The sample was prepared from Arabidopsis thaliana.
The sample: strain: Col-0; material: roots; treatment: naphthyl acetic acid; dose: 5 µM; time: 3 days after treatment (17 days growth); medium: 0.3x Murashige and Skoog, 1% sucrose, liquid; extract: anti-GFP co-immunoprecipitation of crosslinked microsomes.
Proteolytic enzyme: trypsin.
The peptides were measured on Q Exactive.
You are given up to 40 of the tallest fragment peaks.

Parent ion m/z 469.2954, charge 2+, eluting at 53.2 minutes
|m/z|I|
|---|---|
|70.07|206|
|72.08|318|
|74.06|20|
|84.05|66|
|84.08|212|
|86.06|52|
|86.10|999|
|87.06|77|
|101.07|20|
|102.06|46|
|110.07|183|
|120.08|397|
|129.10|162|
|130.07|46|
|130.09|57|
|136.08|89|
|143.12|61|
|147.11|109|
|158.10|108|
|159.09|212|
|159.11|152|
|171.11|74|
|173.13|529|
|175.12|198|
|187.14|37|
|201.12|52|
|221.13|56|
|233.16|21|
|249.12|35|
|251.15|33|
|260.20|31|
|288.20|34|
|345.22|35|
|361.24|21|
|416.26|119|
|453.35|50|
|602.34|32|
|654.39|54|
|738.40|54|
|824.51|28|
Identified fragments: {"147.11": "y1+", "260.20": "y2+", "654.39": "y6+", "171.11": "b2+", "129.10": "y1-H2O+", "130.09": "y1-NH3+", "143.12": "a2+", "84.08": "imm(K-NH3)", "86.10": "imm(L/I)", "110.07": "imm(H)"}
Ranking:
1. LGLGSIHLK: 98%
Modified residues: none; Formula: C43H76N12O11; Theoretical neutral mass: 936.5757 Da; Share of listed intensity explained: 38%; Backbone bonds with an ion: 4 of 8; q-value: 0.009; Residues whose order the peaks leave open: L1-G2, G4-H7